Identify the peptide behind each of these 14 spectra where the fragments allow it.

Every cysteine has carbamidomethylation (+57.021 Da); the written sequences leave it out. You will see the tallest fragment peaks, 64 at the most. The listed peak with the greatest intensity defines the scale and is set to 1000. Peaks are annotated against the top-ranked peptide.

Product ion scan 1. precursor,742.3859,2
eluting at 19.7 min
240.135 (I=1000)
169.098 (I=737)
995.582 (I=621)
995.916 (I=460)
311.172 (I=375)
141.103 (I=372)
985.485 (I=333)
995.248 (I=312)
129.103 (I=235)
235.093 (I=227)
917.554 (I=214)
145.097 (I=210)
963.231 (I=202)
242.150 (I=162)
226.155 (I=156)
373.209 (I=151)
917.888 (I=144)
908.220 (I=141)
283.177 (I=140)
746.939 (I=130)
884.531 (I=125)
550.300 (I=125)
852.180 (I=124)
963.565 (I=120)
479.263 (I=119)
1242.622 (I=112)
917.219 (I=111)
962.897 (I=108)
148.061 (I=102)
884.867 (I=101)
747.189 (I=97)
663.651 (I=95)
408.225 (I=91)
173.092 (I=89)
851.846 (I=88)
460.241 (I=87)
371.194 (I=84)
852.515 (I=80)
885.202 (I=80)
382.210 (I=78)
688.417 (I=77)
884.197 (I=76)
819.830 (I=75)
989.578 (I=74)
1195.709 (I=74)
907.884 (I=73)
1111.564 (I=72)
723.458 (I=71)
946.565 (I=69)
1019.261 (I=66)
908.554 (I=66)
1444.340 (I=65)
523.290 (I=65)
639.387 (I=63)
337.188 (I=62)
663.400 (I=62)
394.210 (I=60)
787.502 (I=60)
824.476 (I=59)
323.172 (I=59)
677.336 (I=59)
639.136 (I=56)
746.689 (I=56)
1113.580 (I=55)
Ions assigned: y1 +E at 148.061 | y3 +PK at 373.209 | y4 +S at 460.241 | y9 at 985.485 | y10 +K at 1113.580 | y11 +E at 1242.622 | b2 +LQ at 242.150 | b3 +E at 371.194 | b10 at 1111.564 | y12-NH3++ at 677.336
Leading candidate: LQEKPDLAESPKE - fairly confident
Formula: C64H106N16O24
Backbone bonds with an ion: 6 of 12
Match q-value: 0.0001
Precursor neutral mass: 1482.757 Da

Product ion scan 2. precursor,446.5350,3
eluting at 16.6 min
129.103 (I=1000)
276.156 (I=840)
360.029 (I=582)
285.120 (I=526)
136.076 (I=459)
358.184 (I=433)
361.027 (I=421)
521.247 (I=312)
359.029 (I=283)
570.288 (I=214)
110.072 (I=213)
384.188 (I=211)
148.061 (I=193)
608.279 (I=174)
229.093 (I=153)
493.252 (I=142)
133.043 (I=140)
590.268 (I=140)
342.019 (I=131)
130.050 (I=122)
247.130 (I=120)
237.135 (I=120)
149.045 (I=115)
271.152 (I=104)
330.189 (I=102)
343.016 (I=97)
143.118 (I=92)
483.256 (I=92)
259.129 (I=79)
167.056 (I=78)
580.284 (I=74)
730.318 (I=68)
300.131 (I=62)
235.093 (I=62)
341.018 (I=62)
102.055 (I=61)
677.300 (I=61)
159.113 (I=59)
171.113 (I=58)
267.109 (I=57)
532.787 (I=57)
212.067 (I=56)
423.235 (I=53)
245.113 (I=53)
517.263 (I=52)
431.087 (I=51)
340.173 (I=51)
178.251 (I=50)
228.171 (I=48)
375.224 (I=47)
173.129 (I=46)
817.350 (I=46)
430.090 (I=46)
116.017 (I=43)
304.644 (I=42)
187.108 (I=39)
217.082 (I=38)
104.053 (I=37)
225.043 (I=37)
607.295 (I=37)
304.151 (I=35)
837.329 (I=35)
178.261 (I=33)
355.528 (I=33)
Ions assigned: y1 +E at 148.061 | y2 +H at 285.120 | y3 +V at 384.188 | y4 +V at 483.256 | y5 +S at 570.288 | y6 +C at 730.318 | y7 +S at 817.350 | b2 +RN at 271.152 | b3 +S at 358.184 | b4 +Y at 521.247 | b5 +S at 608.279 | b5++ at 304.644 | y1-H2O at 130.050 | y2-H2O at 267.109 | b3-H2O at 340.173 | b5-H2O at 590.268 | b7-H2O at 837.329 | a3 at 330.189 | a4 at 493.252 | a5 at 580.284 | SVVH internal at 423.235 | imm. E at 102.055 | imm. H at 110.072 | imm. C(cam) at 133.043 | imm. Y at 136.076
Leading candidate: RNSYSCSVVHE - confident
Formula: C54H84N18O20S
Backbone bonds with an ion: 9 of 10
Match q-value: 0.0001
Precursor neutral mass: 1336.583 Da

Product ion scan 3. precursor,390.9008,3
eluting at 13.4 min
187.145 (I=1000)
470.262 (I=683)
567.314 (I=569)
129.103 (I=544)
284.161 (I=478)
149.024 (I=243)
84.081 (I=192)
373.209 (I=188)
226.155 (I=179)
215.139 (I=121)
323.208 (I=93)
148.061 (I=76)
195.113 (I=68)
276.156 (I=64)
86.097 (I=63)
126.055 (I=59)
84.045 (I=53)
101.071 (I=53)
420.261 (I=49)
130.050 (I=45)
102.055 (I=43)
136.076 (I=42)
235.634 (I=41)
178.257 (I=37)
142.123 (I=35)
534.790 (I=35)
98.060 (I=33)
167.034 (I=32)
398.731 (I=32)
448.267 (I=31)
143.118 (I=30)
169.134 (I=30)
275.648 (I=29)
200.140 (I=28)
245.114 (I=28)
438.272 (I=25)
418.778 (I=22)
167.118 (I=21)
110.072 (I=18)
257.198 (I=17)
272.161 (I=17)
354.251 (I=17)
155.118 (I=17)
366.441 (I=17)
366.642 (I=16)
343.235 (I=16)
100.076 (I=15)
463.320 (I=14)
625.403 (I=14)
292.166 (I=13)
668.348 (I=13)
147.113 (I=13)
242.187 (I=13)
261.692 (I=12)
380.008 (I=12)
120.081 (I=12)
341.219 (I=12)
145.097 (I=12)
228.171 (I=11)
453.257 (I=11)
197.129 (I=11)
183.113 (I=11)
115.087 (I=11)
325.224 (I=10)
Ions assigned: none
Leading candidate: no peptide assigned
Precursor neutral mass: 1169.681 Da

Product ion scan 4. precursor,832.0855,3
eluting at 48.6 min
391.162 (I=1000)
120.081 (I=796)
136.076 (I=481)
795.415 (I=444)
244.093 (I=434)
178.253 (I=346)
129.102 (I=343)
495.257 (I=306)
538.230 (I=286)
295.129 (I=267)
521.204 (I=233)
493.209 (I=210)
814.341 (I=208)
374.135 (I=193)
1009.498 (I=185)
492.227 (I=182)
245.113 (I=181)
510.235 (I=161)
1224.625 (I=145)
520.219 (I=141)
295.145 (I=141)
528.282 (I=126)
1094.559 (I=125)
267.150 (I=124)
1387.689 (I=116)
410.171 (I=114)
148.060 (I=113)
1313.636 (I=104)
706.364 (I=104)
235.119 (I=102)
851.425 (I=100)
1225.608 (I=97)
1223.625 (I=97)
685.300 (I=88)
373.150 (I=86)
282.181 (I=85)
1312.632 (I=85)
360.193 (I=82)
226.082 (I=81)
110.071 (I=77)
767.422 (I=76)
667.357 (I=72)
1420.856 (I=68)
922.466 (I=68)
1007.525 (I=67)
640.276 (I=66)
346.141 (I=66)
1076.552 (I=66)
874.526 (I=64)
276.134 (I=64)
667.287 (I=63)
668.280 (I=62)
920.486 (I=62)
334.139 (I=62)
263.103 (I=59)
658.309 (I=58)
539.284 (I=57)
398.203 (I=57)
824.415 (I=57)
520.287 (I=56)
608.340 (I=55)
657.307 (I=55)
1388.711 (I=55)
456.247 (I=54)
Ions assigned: y1 +E at 148.060 | y3 +HI at 398.203 | y4 +P at 495.257 | y5 +L at 608.340 | y7 +QD at 851.425 | y8 +A at 922.466 | y9 +S at 1009.498 | b4 at 520.287 | b5 +F at 667.357 | b6 +Q at 795.415 | b9 +PPS at 1076.552 | b10 +F at 1223.625 | a6 at 767.422 | imm. H at 110.071 | imm. F at 120.081 | imm. Y at 136.076 | b10 iso1 at 1224.625
Leading candidate: RSIYFQPPSFYVSAQDLPHIE - confident
Formula: C117H168N28O33
Backbone bonds with an ion: 12 of 20
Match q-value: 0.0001
Precursor neutral mass: 2493.235 Da

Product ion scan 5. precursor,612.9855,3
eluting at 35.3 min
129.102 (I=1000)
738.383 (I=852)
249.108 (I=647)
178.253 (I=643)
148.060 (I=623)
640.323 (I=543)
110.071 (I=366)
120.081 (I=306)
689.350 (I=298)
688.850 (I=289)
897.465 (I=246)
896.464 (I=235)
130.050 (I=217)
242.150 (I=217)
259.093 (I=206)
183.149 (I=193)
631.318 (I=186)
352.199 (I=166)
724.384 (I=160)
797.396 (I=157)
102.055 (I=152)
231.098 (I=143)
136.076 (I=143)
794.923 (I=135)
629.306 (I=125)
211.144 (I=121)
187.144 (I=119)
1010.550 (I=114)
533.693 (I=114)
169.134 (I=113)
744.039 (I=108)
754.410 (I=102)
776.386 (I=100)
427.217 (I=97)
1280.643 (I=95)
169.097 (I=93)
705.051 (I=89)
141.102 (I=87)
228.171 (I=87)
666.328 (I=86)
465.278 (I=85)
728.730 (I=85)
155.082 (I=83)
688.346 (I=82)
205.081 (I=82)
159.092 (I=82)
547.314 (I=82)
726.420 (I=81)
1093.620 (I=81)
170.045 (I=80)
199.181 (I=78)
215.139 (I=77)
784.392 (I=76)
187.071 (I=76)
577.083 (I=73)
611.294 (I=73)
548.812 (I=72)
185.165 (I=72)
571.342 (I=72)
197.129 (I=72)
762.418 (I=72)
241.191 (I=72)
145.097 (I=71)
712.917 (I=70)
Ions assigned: y1 +E at 148.060 | y2 +T at 249.108 | b2 +TL at 215.139 | b3 +H at 352.199 | b11++ at 640.323 | b12++ +P at 688.850 | b13++ +V at 738.383 | b14++ +I at 794.923 | y1-H2O at 130.050 | y2-H2O at 231.098 | b2-H2O at 197.129 | b11-H2O++ at 631.318 | a2 at 187.144 | AP-CO internal at 141.102 | AP internal at 169.097 | imm. E at 102.055 | imm. H at 110.071 | imm. F at 120.081 | b12++ iso1 at 689.350
Leading candidate: TLHFDHAVRMAPVITE - fairly confident
Formula: C82H129N23O23S
Backbone bonds with an ion: 7 of 15
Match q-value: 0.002
Precursor neutral mass: 1835.935 Da

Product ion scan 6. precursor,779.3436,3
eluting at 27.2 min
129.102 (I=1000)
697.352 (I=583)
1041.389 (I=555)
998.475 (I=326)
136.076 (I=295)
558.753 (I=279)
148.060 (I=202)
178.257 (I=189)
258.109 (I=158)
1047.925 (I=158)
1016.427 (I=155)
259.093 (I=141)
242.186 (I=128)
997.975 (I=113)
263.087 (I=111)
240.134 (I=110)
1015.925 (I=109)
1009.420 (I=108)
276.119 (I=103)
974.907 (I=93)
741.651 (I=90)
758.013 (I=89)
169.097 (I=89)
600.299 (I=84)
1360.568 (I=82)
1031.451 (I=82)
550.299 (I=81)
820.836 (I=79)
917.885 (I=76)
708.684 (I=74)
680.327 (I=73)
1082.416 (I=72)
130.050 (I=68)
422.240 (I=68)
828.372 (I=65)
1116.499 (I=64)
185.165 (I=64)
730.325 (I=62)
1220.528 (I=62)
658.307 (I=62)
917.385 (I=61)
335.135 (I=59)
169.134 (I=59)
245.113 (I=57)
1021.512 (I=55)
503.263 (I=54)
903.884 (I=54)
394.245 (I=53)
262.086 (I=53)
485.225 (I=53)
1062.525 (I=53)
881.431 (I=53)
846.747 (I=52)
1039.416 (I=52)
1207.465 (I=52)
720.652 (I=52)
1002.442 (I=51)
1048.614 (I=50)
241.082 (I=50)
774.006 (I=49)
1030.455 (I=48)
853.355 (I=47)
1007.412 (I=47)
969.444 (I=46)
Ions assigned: y1 +E at 148.060 | y2 +D at 263.087 | y8 at 1116.499 | y8++ at 558.753 | y10 +ED at 1360.568 | y11++ +V at 730.325 | y13++ +DM at 853.355 | y14++ +Q at 917.385 | y16++ +NM(ox) at 1047.925 | y17+++ +K at 741.651 | b2 +LK at 242.186 | b4 +NM(ox) at 503.263 | b10 at 1220.528 | y1-H2O at 130.050 | y16-CH4SO++ at 1015.925 | y16-NH3++ at 1039.416 | precursor-CH4SO+++ at 758.013 | imm. Y at 136.076 | y14++ iso1 at 917.885 | y16-CH4SO++ iso1 at 1016.427
Leading candidate: LKNM(ox)QDMVEDYRNKYEDE - fairly confident
Formula: C97H150N26O37S2
Backbone bonds with an ion: 9 of 17
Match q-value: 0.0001
Precursor neutral mass: 2335.009 Da

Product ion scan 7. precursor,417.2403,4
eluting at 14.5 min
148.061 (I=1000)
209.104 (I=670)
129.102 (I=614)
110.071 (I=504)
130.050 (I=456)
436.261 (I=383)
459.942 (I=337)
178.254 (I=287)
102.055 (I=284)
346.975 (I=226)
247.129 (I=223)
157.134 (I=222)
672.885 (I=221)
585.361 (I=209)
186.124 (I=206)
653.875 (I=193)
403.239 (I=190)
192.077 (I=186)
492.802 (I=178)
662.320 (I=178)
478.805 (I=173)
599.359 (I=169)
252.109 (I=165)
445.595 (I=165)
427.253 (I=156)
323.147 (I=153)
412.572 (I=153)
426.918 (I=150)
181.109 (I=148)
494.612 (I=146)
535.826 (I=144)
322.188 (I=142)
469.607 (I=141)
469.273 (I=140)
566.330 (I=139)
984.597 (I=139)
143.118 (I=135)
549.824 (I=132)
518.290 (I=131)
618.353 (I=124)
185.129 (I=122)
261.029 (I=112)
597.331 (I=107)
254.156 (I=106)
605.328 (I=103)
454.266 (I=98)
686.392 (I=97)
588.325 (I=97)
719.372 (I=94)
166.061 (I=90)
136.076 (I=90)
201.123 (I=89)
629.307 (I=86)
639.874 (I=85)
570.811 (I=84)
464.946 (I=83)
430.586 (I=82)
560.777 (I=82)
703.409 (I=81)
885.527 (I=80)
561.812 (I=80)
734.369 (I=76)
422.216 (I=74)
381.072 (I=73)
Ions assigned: y1 +E at 148.061 | y2 +V at 247.129 | y10++ at 566.330 | y12++ +NV at 672.885 | y13+++ +H at 494.612 | y14+++ +A at 518.290 | b2 +IA at 185.129 | b3 +H at 322.188 | b11++ at 618.353 | b11+++ at 412.572 | b12++ +A at 653.875 | y1-H2O at 130.050 | a2 at 157.134 | AHN internal at 323.147 | AHNV internal at 422.216 | imm. E at 102.055 | imm. H at 110.071
Leading candidate: IAHNVSSKNRKAIVE - confident
Formula: C71H124N24O22
Backbone bonds with an ion: 8 of 14
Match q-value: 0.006
Precursor neutral mass: 1664.932 Da

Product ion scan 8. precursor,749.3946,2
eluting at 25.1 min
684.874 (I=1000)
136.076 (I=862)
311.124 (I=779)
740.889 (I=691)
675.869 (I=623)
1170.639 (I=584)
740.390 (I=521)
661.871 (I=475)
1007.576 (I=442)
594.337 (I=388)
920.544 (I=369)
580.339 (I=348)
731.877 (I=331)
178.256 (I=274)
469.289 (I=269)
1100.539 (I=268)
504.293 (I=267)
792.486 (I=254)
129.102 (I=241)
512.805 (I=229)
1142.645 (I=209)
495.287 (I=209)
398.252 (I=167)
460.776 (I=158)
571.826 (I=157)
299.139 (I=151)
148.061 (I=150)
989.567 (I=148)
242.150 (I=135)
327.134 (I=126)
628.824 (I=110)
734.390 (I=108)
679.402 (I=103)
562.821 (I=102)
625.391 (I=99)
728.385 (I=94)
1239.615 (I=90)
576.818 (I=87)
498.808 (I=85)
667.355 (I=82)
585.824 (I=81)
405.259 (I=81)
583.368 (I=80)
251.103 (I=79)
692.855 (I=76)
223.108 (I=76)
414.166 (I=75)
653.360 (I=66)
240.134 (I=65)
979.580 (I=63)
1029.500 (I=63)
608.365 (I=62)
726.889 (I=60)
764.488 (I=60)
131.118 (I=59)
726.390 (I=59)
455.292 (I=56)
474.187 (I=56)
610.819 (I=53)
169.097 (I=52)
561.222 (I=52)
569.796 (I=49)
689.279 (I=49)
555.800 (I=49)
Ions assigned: y1 +E at 148.061 | y2 +Y at 311.124 | y3 +Y at 474.187 | y4 +S at 561.222 | y5 +Q at 689.279 | y8 +RAL at 1029.500 | y9 +A at 1100.539 | y10++ +R at 628.824 | y11++ +Q at 692.855 | b2 +LQ at 242.150 | b3 +R at 398.252 | b4 +A at 469.289 | b5 +R at 625.391 | b7++ +AL at 405.259 | b9++ +QS at 512.805 | b10++ +Y at 594.337 | b11++ +Y at 675.869 | y10-NH3 at 1239.615 | b5-NH3 at 608.365 | b6-NH3 at 679.402 | b7-NH3 at 792.486 | b8-NH3 at 920.544 | b8-NH3++ at 460.776 | b9-NH3 at 1007.576 | b9-NH3++ at 504.293 | b10-NH3 at 1170.639 | b10-NH3++ at 585.824 | b11-NH3++ at 667.355 | precursor-H2O++ at 740.390 | precursor-NH3++ at 740.889 | SY-CO internal at 223.108 | SY internal at 251.103 | YY-CO internal at 299.139 | YY internal at 327.134 | SYY internal at 414.166 | imm. Y at 136.076
Leading candidate: LQRARALQSYYE - confident
Formula: C66H104N20O20
Backbone bonds with an ion: 10 of 11
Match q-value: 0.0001
Precursor neutral mass: 1496.775 Da

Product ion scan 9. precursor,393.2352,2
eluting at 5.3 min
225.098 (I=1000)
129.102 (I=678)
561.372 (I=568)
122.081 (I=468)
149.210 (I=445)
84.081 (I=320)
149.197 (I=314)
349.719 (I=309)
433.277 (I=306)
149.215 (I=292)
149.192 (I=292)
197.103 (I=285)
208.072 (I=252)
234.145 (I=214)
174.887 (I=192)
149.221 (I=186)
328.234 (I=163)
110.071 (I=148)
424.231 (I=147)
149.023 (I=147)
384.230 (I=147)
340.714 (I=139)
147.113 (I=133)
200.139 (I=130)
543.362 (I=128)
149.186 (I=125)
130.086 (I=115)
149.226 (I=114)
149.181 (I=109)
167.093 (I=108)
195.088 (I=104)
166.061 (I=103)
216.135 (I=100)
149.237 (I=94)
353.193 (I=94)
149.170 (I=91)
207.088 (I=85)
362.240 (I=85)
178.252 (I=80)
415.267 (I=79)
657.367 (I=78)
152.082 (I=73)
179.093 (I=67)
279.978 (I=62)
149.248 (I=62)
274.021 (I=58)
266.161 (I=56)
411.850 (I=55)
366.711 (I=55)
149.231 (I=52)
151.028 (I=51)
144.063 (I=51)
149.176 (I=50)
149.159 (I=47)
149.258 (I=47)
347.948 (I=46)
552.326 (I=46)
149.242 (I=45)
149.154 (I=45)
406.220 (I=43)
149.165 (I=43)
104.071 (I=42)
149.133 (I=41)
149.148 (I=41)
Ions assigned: y1 +K at 147.113 | y2 +S at 234.145 | y3 +K at 362.240 | y4 +A at 433.277 | y5 +K at 561.372 | y6++ +H at 349.719 | b2 +SH at 225.098 | b3 +K at 353.193 | b4 +A at 424.231 | b5 +K at 552.326 | y1-H2O at 129.102 | y1-NH3 at 130.086 | y2-H2O at 216.135 | y4-H2O at 415.267 | y5-H2O at 543.362 | y6-H2O++ at 340.714 | b2-H2O at 207.088 | b4-H2O at 406.220 | a2 at 197.103 | precursor-H2O++ at 384.230 | KA internal at 200.139 | HK internal at 266.161 | KAK internal at 328.234 | imm. K-NH3 at 84.081 | imm. H at 110.071
Leading candidate: SHKAKSK - confident
Formula: C33H60N12O10
Backbone bonds with an ion: 6 of 6
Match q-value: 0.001
Precursor neutral mass: 784.456 Da

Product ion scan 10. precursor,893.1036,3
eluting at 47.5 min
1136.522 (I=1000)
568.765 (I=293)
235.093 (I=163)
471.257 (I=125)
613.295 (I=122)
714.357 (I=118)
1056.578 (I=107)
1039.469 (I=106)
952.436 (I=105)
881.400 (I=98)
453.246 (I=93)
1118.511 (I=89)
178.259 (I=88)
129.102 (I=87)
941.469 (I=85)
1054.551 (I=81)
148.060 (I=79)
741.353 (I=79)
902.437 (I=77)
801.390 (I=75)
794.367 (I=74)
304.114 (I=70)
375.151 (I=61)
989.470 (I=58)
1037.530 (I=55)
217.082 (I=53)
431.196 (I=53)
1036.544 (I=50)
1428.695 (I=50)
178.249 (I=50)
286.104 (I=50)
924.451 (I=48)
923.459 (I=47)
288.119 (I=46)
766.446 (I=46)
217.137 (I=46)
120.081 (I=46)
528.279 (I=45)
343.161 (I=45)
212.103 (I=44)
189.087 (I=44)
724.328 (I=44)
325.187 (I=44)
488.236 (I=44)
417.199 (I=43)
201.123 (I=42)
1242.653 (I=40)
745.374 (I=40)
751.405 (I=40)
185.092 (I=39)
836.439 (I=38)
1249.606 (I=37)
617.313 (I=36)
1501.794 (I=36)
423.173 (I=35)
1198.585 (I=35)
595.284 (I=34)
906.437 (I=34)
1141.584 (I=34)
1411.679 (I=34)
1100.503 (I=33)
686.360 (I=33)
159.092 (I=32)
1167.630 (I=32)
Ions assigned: y1 +E at 148.060 | y2 +S at 235.093 | y4 +ST at 423.173 | y7 +KGW at 794.367 | y8 +S at 881.400 | y9 +A at 952.436 | y10 +S at 1039.469 | y11 +P at 1136.522 | y11++ at 568.765 | y12 +L at 1249.606 | b6 at 613.295 | b7 +Q at 741.353 | b9 +SL at 941.469 | b10 +L at 1054.551 | b11 +S at 1141.584 | b14 +TDA at 1428.695 | y2-H2O at 217.082 | y11-H2O at 1118.511 | b6-H2O at 595.284 | b7-NH3 at 724.328 | b9-H2O at 923.459 | b9-NH3 at 924.451 | b10-H2O at 1036.544 | b10-NH3 at 1037.530 | b14-NH3 at 1411.679 | PS internal at 185.092 | ST internal at 189.087 | SL internal at 201.123 | NP internal at 212.103 | STD-H2O internal at 286.104 | TDA internal at 288.119 | STD internal at 304.114 | PNL internal at 325.187 | PSAS internal at 343.161 | STDA internal at 375.151 | LSTD internal at 417.199 | PNLQ internal at 453.246 | PSASK internal at 471.257 | PSASKG internal at 528.279 | imm. W at 159.092
Leading candidate: SSNPNLQSLLSTDALPSASKGWSTSE - confident
Formula: C113H181N31O44
Backbone bonds with an ion: 14 of 25
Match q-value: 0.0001
Precursor neutral mass: 2676.289 Da

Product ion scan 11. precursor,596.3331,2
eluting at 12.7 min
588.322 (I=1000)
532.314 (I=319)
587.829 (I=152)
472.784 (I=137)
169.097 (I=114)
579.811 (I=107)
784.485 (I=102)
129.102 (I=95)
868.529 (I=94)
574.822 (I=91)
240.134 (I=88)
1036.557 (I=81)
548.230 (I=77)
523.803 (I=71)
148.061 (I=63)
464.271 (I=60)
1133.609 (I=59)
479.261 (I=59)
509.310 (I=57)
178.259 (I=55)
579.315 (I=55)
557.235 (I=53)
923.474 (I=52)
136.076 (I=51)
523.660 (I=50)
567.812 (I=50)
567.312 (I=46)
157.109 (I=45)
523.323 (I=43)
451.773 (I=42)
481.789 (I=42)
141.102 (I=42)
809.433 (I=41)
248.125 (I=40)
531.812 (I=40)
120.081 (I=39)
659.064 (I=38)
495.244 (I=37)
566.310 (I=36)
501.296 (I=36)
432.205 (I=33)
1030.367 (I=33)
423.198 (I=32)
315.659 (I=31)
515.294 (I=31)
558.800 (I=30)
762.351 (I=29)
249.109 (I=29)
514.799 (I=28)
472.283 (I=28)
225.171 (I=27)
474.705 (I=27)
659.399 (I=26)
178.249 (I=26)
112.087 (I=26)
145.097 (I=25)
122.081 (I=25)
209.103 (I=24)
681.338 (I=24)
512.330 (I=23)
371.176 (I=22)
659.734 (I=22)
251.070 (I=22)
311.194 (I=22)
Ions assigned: y1 +E at 148.061 | y2 +T at 249.109 | b4 at 512.330 | b7++ +QFR at 472.283 | precursor-NH3++ at 587.829 | imm. R-NH3 at 112.087 | imm. F at 120.081
Leading candidate: RLNKQFRTE - fairly confident
Formula: C51H86N18O15
Backbone bonds with an ion: 3 of 8
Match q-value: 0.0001
Precursor neutral mass: 1190.652 Da

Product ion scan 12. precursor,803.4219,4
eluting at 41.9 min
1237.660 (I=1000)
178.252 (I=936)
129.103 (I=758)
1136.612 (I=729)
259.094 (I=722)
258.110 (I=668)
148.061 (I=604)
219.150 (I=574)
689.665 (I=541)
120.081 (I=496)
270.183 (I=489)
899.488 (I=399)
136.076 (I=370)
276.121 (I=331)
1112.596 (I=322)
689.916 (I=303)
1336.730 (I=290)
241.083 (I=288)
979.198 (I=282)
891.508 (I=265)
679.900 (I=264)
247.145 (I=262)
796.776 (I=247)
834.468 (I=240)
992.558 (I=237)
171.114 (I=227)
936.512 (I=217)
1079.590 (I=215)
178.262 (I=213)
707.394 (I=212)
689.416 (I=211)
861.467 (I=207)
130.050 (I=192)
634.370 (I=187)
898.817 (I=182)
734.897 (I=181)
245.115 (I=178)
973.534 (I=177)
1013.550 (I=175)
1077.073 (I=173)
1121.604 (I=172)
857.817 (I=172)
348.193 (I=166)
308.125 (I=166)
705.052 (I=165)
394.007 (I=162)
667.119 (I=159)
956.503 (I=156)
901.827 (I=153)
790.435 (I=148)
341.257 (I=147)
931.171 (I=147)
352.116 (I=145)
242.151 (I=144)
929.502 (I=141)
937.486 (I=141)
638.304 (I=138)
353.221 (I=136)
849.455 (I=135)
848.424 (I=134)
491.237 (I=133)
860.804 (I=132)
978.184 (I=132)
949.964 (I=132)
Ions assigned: y1 +E at 148.061 | y2 +Q at 276.121 | y16++ at 937.486 | b2 +FV at 247.145 | b3 +T at 348.193 | b15++ at 849.455 | b17++ +VD at 956.503 | b19++ +LQ at 1077.073 | b20++ +A at 1112.596 | b23+++ +KLD at 860.804 | b24+++ +N at 898.817 | b25+++ +L at 936.512 | b26+++ +Q at 979.198 | y1-H2O at 130.050 | y2-H2O at 258.110 | y2-NH3 at 259.094 | a2 at 219.150 | imm. F at 120.081 | imm. Y at 136.076
Leading candidate: FVTIKKDVDGAYMTKVDLQAKLDNLQQE - fairly confident
Formula: C142H232N36O46S
Backbone bonds with an ion: 12 of 27
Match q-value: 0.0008
Precursor neutral mass: 3209.658 Da

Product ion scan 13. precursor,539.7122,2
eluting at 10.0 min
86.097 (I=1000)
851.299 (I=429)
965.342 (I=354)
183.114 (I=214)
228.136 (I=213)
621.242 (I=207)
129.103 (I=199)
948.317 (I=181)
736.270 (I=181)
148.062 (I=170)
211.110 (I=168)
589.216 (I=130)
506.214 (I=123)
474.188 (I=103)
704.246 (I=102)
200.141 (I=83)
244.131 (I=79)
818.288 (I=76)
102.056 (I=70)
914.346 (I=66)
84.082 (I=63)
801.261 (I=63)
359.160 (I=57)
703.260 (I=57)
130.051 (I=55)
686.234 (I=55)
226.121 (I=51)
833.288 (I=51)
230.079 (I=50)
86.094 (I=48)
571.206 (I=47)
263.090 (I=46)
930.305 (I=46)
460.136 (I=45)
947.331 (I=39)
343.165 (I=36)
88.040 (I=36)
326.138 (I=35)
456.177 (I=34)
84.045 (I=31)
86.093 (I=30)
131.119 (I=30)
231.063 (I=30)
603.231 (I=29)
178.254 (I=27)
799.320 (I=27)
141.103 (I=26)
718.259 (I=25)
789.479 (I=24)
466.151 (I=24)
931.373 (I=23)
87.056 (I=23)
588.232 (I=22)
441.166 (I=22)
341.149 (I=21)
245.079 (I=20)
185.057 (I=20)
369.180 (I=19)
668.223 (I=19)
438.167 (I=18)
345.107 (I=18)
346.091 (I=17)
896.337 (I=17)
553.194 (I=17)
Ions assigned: y1 +E at 148.062 | y2 +D at 263.090 | y4 +KD at 506.214 | y5 +D at 621.242 | y6 +D at 736.270 | y7 +D at 851.299 | y8 +N at 965.342 | b2 +LN at 228.136 | b3 +D at 343.165 | b8 at 931.373 | y1-H2O at 130.051 | y2-H2O at 245.079 | y5-H2O at 603.231 | y6-H2O at 718.259 | y7-H2O at 833.288 | y8-H2O at 947.331 | y8-NH3 at 948.317 | b2-NH3 at 211.110 | b3-NH3 at 326.138 | b4-NH3 at 441.166 | b7-NH3 at 799.320 | b8-NH3 at 914.346 | a2 at 200.141 | ND internal at 230.079 | DD internal at 231.063 | DK internal at 244.131 | NDD internal at 345.107 | DDD internal at 346.091 | DDK internal at 359.160 | NDDD internal at 460.136 | DDDK internal at 474.188 | imm. E-H2O at 84.045 | imm. K-NH3 at 84.082 | imm. L/I at 86.097 | imm. N at 87.056 | imm. D at 88.040 | imm. E at 102.056
Leading candidate: LNDDDKDDE - confident
Formula: C41H63N11O23
Backbone bonds with an ion: 7 of 8
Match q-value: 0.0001
Precursor neutral mass: 1077.410 Da

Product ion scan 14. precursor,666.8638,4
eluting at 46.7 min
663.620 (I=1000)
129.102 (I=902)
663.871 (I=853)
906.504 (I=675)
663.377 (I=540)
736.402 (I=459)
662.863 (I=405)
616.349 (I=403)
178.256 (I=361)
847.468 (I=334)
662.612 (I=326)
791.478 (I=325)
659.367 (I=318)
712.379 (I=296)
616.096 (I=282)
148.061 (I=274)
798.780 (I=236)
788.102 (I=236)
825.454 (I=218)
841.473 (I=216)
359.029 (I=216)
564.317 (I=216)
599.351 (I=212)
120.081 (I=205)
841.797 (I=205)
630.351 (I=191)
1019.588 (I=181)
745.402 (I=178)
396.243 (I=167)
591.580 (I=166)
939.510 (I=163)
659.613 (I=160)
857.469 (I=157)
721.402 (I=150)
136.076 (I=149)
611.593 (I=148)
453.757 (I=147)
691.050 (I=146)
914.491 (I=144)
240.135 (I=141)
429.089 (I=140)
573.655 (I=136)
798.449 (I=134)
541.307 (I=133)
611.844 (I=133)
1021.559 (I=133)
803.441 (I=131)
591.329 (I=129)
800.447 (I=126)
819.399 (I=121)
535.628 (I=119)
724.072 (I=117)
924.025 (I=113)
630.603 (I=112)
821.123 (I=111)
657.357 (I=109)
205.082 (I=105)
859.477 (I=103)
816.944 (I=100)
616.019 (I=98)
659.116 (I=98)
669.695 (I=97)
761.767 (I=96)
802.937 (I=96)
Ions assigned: y1 +E at 148.061 | y2 +G at 205.082 | y7 at 819.399 | b8 at 857.469 | b12++ at 657.357 | b13++ +K at 721.402 | b14++ +Y at 802.937 | b14+++ at 535.628 | b15++ +I at 859.477 | b16+++ +K at 616.019 | precursor-NH3++++ at 662.612 | imm. Y at 136.076 | precursor-NH3++++ iso1 at 662.863 | b14++ iso1 at 803.441
Leading candidate: KNRAGSSRQSIQKYIKSHYKVGE - fairly confident
Formula: C115H190N38O35
Backbone bonds with an ion: 8 of 22
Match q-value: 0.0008
Precursor neutral mass: 2663.426 Da

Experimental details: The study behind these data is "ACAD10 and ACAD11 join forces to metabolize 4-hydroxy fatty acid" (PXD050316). Sampled organism(s): Homo sapiens. Recorded for this sample: material: cell lysate affinity pull-down; extract: anti-HA pull-down. Protease: Glu-C. Mass spectrometer: Orbitrap Fusion Lumos. Fragmentation method: HCD.